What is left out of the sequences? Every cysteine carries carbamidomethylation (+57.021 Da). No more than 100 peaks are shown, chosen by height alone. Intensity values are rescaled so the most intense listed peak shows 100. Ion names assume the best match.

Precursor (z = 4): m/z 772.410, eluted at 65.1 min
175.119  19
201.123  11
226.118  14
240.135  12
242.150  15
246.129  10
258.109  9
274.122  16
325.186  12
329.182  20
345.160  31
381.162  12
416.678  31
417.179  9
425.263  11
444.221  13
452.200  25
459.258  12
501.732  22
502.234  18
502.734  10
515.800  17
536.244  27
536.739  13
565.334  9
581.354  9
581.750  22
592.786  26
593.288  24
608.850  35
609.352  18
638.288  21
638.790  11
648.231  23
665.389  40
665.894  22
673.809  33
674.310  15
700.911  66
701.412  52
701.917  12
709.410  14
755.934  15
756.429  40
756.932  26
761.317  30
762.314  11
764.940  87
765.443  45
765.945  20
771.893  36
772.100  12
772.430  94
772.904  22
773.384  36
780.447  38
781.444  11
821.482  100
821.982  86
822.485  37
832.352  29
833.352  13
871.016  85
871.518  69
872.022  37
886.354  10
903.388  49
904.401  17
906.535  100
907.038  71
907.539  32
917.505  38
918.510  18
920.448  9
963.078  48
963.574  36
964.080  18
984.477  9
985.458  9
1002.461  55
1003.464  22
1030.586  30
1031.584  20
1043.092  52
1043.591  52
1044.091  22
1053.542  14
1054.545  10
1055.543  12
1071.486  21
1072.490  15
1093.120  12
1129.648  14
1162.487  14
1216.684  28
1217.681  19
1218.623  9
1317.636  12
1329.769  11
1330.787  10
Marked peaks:
175.119 → y1
425.263 → y3
581.354 → y5
709.410 → y6
780.447 → y7
917.505 → y8
459.258 → y8(2+)
1030.586 → y9
515.800 → y9(2+)
565.334 → y10(2+)
1216.684 → y11
608.850 → y11(2+)
1329.769 → y12
665.389 → y12(2+)
700.911 → y13(2+)
764.940 → y14(2+)
821.482 → y15(2+)
871.016 → y16(2+)
906.535 → y17(2+)
963.078 → y18(2+)
1043.092 → y19(2+)
648.231 → b5
761.317 → b6
832.352 → b7
903.388 → b8
1002.461 → b9
1162.487 → b10
755.934 → y14-H2O(2+)
756.429 → y14-NH3(2+)
886.354 → b8-NH3
201.123 → int. LS
242.150 → int. QI
246.129 → int. CL-CO
258.109 → int. EQ
274.122 → int. CL
345.160 → int. CLA
609.352 → y11(2+) 13C
665.894 → y12(2+) 13C
701.412 → y13(2+) 13C
701.917 → y13(2+) 13C2
756.932 → y14-NH3(2+) 13C
762.314 → b6 13C
765.443 → y14(2+) 13C
765.945 → y14(2+) 13C2
781.444 → y7 13C
821.982 → y15(2+) 13C
822.485 → y15(2+) 13C2
833.352 → b7 13C
871.518 → y16(2+) 13C
872.022 → y16(2+) 13C2
907.038 → y17(2+) 13C
907.539 → y17(2+) 13C2
918.510 → y8 13C
963.574 → y18(2+) 13C
964.080 → y18(2+) 13C2
1003.464 → b9 13C
1031.584 → y9 13C
1043.591 → y19(2+) 13C
1044.091 → y19(2+) 13C2
1217.681 → y11 13C
Proposed peptide: M[Oxidation]NEEQIAAVCLAVLQALSVLHAQGVIHR (prob. 99%)
Modifications: oxidation on M1; Chemical formula: C133H224N40O40S2; Matched intensity: 72%; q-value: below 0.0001; Source protein: Serine/threonine-protein kinase PAK 4 (PAK4, O96013); Position in protein: 412-439; Order not fixed by the main ion series: M1-Q5, G24-V25, I26-H27

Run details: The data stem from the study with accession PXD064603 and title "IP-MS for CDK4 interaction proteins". The specimen is from Homo sapiens. Enzyme used for proteolysis: trypsin. Instrument = Orbitrap Fusion Lumos; fragmentation = HCD.